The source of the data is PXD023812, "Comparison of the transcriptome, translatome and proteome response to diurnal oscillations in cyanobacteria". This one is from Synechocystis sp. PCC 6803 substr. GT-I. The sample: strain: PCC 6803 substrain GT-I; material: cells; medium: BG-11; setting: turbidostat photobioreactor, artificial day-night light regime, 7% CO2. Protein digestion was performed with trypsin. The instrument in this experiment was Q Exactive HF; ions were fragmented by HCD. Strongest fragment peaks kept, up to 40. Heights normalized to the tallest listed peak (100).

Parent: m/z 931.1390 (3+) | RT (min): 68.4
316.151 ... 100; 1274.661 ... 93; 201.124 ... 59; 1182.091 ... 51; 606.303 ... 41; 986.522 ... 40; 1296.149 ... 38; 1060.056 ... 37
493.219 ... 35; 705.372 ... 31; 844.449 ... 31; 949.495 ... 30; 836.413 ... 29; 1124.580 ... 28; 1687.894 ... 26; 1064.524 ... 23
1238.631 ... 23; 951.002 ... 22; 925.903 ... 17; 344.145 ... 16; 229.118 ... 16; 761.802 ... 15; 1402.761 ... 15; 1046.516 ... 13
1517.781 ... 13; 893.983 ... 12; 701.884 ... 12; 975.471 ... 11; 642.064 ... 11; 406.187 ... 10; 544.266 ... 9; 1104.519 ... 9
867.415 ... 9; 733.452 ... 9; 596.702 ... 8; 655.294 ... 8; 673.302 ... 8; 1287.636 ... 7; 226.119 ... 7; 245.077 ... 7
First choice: SLDLDEFANVGLDKPIDLMVLSAC(+57.02)R
Certainty: 0.99
Modifications: carbamidomethylation on C24
Elemental formula: C121H199N31O40S2
Calculated mass: 2790.3932 Da
Error: +0.7 ppm
Protein: Slr1753 protein (slr1753, P73032)
Protein's organism: Synechocystis sp.
Neutral mass: 2790.395 Da
Matched peaks:
b3	316.15
y11	1274.66
b2	201.12
y21 2+	1182.09
y5	606.30
y18 2+	986.52
y23 2+	1296.15
y19 2+	1060.06
y4	493.22
y6	705.37
y15 2+	844.45
y8	949.50
y7	836.41
y20 2+	1124.58
y15	1687.89
y9	1064.52
y22 2+	1238.63
y17 2+	951.00
int DLD	344.15
int LD	229.12
y12	1402.76
y9-H2O	1046.52
y13	1517.78
y16 2+	893.98
y12 2+	701.88
y3	406.19
b5	544.27
b10	1104.52
b6-H2O	655.29
b6	673.30
y23-NH3 2+	1287.64
int DE	245.08